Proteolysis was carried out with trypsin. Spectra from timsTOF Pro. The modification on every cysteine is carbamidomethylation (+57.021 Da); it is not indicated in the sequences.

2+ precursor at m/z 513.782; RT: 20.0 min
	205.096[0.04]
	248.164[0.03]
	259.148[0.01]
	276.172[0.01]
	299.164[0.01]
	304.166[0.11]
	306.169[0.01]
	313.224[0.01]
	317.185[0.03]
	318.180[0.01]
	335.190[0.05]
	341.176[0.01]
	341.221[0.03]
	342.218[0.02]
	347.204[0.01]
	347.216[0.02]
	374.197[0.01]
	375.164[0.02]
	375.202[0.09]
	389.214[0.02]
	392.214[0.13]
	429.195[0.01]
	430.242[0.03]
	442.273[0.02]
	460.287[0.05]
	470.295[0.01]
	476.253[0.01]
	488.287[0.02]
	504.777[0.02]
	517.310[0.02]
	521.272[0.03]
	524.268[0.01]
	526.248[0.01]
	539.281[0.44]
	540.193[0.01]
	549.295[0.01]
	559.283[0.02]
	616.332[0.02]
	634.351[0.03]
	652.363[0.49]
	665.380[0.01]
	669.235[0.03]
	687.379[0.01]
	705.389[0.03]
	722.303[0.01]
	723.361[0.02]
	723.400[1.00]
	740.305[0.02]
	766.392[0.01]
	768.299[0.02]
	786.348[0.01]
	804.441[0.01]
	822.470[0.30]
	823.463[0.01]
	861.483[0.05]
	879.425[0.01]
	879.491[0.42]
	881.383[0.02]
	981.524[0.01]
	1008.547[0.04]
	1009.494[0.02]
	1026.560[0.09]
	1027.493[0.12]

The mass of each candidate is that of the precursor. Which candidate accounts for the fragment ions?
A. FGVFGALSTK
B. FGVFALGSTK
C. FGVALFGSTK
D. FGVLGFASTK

Select C (FGVALFGSTK). Matched b and y ions: 7 for A, 8 for B, 12 for C and 7 for D.

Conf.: confident, 99%
Interpreted peaks:
b2	205.10
y2	248.16
a3	276.17
b3	304.17
y3-18	317.19
LFG internal	318.18
y3	335.19
a4	347.20
y4-18	374.20
b4	375.20
ALFG internal	389.21
y4	392.21
a5	460.29
b5	488.29
prec-18^2	504.78
y5-18	521.27
y5	539.28
y6-18	634.35
y6	652.36
y7-18	705.39
y7	723.40
y8	822.47
y9-18	861.48
y9	879.49
prec	1026.56